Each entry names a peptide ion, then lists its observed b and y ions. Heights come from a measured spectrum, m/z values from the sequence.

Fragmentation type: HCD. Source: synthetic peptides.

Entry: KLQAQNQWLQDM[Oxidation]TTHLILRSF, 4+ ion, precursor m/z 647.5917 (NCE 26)
166.086|100 <y1>
242.186|12 <b2>
253.118|16 <y2>
342.195|9 <b6 2+>
370.245|15 <b3>
406.225|9 <b7 2+>
409.219|7 <y3>
441.282|7 <b4>
443.269|5 <y7 2+>
499.264|5 <b8 2+>
522.303|17 <y4>
530.948|4 <y13 3+>
569.341|11 <b5>
592.975|8 <y14 3+>
617.834|8 <y10 2+>
635.388|12 <y5>
675.348|23 <y11 2+>
683.383|11 <b6>
716.362|6 <y17 3+>
739.377|39 <y12 2+>
748.472|10 <y6>
795.919|43 <y13 2+>
811.442|33 <b7>
885.531|10 <y7>
888.959|26 <y14 2+>
997.521|11 <b8>

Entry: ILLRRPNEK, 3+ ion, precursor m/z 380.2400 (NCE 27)
147.113|13 <y1>
227.175|7 <b2>
244.129|1 <y4 2+>
276.155|1 <y2>
322.180|1 <y5 2+>
326.734|6 <b5 2+>
390.198|1 <y3>
400.230|1 <y6 2+>
432.282|10 <b7 2+>
456.772|32 <y7 2+>
487.251|3 <y4>
496.804|45 <b8 2+>
513.314|100 <y8 2+>
643.352|1 <y5>
652.462|1 <b5>

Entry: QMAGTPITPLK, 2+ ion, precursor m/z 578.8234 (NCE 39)
147.113|36 <y1>
260.106|8 <b2>
260.197|22 <y2>
331.143|5 <b3>
334.721|9 <y6 2+>
357.250|100 <y3>
458.297|35 <y4>
571.381|5 <y5>
668.434|40 <y6>
769.482|3 <y7>
826.503|8 <y8>
897.540|17 <y9>
1028.581|2 <y10>